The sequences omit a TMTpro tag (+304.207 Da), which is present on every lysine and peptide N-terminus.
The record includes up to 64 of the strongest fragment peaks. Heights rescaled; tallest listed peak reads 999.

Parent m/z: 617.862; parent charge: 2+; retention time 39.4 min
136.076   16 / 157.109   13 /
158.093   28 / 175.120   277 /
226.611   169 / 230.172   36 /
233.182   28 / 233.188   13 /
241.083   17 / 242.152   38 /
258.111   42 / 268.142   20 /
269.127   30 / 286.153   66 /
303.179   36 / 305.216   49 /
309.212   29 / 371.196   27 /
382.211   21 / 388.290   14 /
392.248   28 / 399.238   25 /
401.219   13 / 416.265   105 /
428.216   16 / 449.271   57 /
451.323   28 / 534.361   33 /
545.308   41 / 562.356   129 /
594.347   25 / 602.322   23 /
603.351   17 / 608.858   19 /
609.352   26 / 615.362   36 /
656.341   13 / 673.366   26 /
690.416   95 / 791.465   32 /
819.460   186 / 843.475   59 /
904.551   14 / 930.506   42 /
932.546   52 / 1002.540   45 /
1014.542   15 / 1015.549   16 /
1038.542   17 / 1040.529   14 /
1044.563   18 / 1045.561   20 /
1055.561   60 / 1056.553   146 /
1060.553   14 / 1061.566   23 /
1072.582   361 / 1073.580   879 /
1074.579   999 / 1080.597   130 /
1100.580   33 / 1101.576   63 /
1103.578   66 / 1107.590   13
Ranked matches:
1) SGIQELQR (prob. 99%)
Formula: C46[13C]7H92N14[15N]2O17; Calculated mass: 1233.7002 Da; Explained intensity: 29%; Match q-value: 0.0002; Protein match: Myeloid leukemia factor 1 (Mlf1, Q9QWV4); Position in protein: 84-91; Observed mass: 1233.709 Da; Stretches of unproven order: none
Explained peaks:
ion	m/z
y1+	175.120
b5+	819.460
b3+	562.356
y3+	416.265
b4+	690.416
y2-NH3+	286.153
y7+	843.475
b2+	449.271
b6+	932.546
cleaved tag	305.216
y4+	545.308
y2+	303.179
a3+	534.361
a5+	791.465
b1+	392.248
y1-NH3+	158.093
internal IQE	371.196
precursor-NH3++	609.352
y5+	673.366
y3-NH3+	399.238
precursor-H2O++	608.858
internal GIQE	428.216
a6+	904.551
y1-H2O+	157.109
y5-NH3+	656.341

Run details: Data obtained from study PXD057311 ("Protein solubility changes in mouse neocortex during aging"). The material is from Mus musculus. The sample: run type: fraction series; material: neocortex; fraction: basic pH fraction 54. Protease for the digest: trypsin. MS instrument: Orbitrap Exploris 480 | fragmentation: HCD.